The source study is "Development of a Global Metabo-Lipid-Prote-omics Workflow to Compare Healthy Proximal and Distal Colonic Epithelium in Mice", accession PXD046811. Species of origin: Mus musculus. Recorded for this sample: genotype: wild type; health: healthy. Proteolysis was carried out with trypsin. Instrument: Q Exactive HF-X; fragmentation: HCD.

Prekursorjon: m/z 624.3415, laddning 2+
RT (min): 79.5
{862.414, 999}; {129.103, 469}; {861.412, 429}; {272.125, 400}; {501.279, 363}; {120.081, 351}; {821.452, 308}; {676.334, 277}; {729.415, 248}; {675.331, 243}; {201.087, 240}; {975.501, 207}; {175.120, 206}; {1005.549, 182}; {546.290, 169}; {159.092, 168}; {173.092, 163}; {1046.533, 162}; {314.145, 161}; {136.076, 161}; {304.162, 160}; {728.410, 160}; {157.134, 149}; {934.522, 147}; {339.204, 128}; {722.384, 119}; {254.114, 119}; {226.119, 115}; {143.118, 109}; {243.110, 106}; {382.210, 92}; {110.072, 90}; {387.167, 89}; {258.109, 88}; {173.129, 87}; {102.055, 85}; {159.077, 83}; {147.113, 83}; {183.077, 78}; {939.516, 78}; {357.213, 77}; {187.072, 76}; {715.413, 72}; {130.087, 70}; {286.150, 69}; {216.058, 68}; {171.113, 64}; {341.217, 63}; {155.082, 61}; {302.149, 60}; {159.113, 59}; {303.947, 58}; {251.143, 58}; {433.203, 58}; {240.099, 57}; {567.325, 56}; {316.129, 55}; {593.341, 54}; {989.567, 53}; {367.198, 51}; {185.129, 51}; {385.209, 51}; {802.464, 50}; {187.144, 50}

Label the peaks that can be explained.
{"y_1": 175.120, "y_5": 593.341, "y_6": 722.384, "y_7": 821.452, "b_3": 243.110, "b_4": 314.145, "a_4": 286.150, "immonium E": 102.055, "immonium F": 120.081}

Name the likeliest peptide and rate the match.
AGNAIVEFATVR
Certainty: 0.99
Could also be: none close
Probable co-eluting peptide: EAAIWELEER (2+), giving b_2 201.087, b_3 272.125, y_2 304.162, b_4 385.209, y_3 433.203, y_4 546.290, y_5 675.331, y_6 861.412